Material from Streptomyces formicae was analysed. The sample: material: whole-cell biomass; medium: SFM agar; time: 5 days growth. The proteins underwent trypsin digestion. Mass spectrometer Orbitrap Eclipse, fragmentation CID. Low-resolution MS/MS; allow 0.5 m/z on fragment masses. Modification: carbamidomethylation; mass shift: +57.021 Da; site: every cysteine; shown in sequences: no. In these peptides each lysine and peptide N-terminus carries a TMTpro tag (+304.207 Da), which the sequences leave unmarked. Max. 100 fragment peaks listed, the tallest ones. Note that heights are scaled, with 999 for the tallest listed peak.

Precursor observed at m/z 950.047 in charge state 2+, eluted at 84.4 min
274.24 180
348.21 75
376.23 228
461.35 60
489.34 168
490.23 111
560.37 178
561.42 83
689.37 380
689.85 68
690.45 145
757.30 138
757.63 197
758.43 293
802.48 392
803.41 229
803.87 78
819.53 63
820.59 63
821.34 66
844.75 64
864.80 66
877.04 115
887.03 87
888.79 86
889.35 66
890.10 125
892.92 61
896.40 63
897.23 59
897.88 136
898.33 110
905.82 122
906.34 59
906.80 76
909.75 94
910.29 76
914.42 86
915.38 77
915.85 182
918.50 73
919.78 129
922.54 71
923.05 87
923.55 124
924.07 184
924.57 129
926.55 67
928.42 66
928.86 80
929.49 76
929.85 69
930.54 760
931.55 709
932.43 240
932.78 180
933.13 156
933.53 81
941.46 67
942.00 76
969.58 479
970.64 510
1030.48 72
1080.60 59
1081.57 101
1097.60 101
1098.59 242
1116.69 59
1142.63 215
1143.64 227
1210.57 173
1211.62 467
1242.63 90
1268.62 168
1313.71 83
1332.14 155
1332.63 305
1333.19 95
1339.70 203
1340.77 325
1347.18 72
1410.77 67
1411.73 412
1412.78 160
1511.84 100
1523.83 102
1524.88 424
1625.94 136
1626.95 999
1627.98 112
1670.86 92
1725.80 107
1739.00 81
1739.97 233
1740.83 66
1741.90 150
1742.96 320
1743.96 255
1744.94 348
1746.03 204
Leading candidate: ALAELQPDVAVVDVR
Match confidence: very high
Modified residues: only the fixed ones | Molecular formula: C78[13C]7H144N20[15N]2O26 | Monoisotopic mass: 1898.0798 Da | Cleavages seen: 9 of 14 | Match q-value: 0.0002 | From protein: Putative two-component system response regulator (KY5_2211, A0A291Q682) | Position in protein: 40-54 | Stretches of unproven order: P7-D8, V9-V11, V12-D13, V14-R15
Ion assignments:
274.24 y2
348.21 a1
376.23 b1
461.35 a2
489.34 b2
560.37 b3
561.42 b3 13C
689.37 b4
757.30 y7
802.48 b5
803.41 b5 13C
930.54 b6
969.58 y9
1080.60 y10-NH3
1097.60 y10
1142.63 b8
1210.57 y11
1339.70 y12
1410.77 y13
1411.73 b11
1412.78 b11 13C
1523.83 y14
1625.94 b13